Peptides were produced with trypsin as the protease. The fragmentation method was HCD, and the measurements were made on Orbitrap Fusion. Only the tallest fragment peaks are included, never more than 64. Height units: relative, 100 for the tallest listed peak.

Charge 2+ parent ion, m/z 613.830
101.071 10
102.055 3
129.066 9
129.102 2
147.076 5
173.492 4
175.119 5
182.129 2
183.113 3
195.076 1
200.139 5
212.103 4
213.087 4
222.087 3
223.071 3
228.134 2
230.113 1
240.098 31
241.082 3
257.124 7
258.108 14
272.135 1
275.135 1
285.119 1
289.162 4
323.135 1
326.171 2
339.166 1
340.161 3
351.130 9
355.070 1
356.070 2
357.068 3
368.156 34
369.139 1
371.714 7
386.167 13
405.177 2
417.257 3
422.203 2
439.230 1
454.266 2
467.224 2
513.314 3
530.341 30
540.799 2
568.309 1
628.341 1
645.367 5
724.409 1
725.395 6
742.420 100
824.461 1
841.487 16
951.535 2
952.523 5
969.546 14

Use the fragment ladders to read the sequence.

The neutral mass of the precursor (m/z 613.830, 2+) is 1225.645 Da.

y ions, from the C-terminus, starting at water plus a proton (19.018):
y1 175.119: +156.101 = R
y2 289.162: +114.043 = N
y3 417.257: +128.095 = K
y4 530.341: +113.084 = L/I
y5 645.367: +115.026 = D
y6 742.420: +97.053 = P
y7 841.487: +99.067 = V
y8 969.546: +128.059 = Q
From the last y ion to the intact peptide (MH+): 257.11 = maybe A + W, or E + Q; order not shown

Beginning at a proton (1.007), read the b ions from the N-terminus:
b2 258.108: +257.101 = maybe A + W, or C(+57.02) + P, or E + Q; order not shown
b3 386.167: +128.059 = Q

What the steps support is <gap 257.101>QVPDLKNR; they leave the rest open. L stands for leucine or isoleucine, which have the same mass.

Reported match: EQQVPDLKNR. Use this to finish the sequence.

EQ accounts for the 257.101 gap (calc. 257.101).
The whole peptide comes to 1225.641 Da, against 1225.645 measured.

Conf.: 0.99
Matched peaks: 101.071 Q immonium, 102.055 a1, 175.119 y1, 200.139 int QV-CO, 213.087 int PD, 228.134 int QV, 230.113 a2, 240.098 b2-H2O, 241.082 b2-NH3, 257.124 int QQ, 258.108 b2, 272.135 y2-NH3, 289.162 y2, 326.171 int PDL, 368.156 b3-H2O, 369.139 b3-NH3, 371.714 y6²⁺, 386.167 b3, 417.257 y3, 454.266 int PDLK, 467.224 b4-H2O, 513.314 y4-NH3, 530.341 y4, 568.309 int PDLKN, 628.341 y5-NH3, 645.367 y5, 724.409 y6-H2O, 725.395 y6-NH3, 742.420 y6, 824.461 y7-NH3, 841.487 y7, 951.535 y8-H2O, 952.523 y8-NH3, 969.546 y8